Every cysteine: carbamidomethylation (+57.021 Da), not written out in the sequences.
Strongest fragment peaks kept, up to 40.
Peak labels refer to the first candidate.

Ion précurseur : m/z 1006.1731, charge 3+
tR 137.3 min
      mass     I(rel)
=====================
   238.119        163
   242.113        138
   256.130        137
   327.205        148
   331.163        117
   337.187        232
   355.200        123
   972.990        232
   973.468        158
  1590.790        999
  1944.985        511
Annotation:
238.119	PAS-H2O internal
242.113	b3-H2O
256.130	PAS internal
331.163	b4
355.200	VPAS internal
972.990	y18++
973.468	b11
1590.790	y14
1944.985	y18
Putative peptide: ASTAVASAENAVPASVPAATLSSEFFDHIR
Estimated confidence: uncertain

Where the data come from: The sample material stems from Caenorhabditis elegans. Sample conditions: material: whole animals, neuronal proteins labelled by TurboID; genotype: pan-neuronal pkc-1(A160E) gain of function; pan-neuronal TurboID; time: young adult; extract: streptavidin-enriched proteins, total peptides. Protein cleavage by trypsin. How were the spectra acquired? On Q Exactive HF, using HCD.